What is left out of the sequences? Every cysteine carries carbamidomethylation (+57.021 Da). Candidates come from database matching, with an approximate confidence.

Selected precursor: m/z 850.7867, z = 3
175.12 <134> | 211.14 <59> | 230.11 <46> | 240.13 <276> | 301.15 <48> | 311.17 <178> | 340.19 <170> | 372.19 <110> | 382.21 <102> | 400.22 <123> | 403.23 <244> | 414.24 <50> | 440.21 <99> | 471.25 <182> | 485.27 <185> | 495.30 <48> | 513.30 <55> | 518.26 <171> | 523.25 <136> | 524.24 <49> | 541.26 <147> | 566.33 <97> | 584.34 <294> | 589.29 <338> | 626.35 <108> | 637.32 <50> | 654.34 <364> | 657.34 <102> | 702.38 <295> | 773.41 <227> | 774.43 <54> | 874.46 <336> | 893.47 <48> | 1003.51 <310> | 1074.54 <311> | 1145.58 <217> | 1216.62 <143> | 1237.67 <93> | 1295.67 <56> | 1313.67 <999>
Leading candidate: VAASAALPLESNLPAAAETALADVER [secure]
Precursor error: +1.8 ppm; Share of listed intensity explained: 87%; Cleavages seen: 15 of 25; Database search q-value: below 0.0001; Species: Caulobacter vibrioides; Observed mass: 2549.338 Da; Order taken from the database: V1-A5, P8-L13, V24-E25
Annotated peaks:
  175.12 y(1)
  211.14 internal LP
  230.11 internal AAS
  240.13 internal PAA
  301.15 internal AASA
  311.17 b(4)-H2O
  340.19 internal PLE
  382.21 b(5)-H2O
  400.22 b(5)
  403.23 y(3)
  440.21 internal PAAAE
  471.25 b(6)
  518.26 y(4)
  541.26 internal PLESN
  566.33 b(7)-H2O
  584.34 b(7)
  589.29 y(5)
  654.34 internal PLESNL
  657.34 y(13)++
  702.38 y(6)
  773.41 y(7)
  874.46 y(8)
  1003.51 y(9)
  1074.54 y(10)
  1145.58 y(11)
  1216.62 y(12)
  1237.67 b(13)
  1295.67 y(13)-H2O
  1313.67 y(13)

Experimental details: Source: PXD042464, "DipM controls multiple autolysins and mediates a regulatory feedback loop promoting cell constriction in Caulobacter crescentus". Species of origin: Caulobacter vibrioides. The sample: strain: NA1000 derivative; material: cells; extract: anti-FLAG co-immunoprecipitation after formaldehyde crosslinking. Peptides were generated by digestion with trypsin. Instrument = Q Exactive Plus; fragmentation = HCD.